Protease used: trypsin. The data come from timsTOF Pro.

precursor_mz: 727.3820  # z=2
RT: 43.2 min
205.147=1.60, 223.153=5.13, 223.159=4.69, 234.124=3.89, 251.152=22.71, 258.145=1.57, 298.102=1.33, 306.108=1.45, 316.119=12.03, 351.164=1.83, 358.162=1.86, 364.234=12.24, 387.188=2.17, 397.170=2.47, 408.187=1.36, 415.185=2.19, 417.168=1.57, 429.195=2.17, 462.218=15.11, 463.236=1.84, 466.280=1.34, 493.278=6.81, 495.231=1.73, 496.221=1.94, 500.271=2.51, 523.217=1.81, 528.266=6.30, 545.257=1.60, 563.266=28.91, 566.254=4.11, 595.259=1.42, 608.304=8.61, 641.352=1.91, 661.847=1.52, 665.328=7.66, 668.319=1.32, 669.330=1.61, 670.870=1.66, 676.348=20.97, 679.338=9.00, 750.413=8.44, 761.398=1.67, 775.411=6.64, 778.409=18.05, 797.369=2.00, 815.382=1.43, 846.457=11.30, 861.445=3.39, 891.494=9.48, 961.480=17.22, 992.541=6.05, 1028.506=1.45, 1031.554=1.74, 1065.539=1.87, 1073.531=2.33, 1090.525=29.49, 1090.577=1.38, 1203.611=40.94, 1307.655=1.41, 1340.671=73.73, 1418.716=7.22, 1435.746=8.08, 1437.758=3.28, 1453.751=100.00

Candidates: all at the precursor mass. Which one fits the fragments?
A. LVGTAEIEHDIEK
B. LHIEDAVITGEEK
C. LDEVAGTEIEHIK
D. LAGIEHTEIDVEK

The peptide is LHIEDAVITGEEK (B). In terms of matched b and y ions, the counts are 3 for A, 17 for B, 5 for C and 2 for D.

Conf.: very high, 99%
Peak labels: [(223.15, "a2"), (251.15, "b2"), (258.15, "y2-H2O"), (358.16, "internal IED"), (364.23, "b3"), (387.19, "y3-H2O"), (415.19, "internal EDAV"), (429.20, "internal IEDA"), (462.22, "y4"), (493.28, "b4"), (545.26, "y5-H2O"), (563.27, "y5"), (608.30, "b5"), (676.35, "y6"), (679.34, "b6"), (750.41, "a7"), (778.41, "b7"), (846.46, "y8"), (891.49, "b8"), (961.48, "y9"), (992.54, "b9"), (1031.55, "b10-H2O"), (1090.53, "y10"), (1203.61, "y11"), (1307.66, "b12"), (1340.67, "y12"), (1453.75, "p")]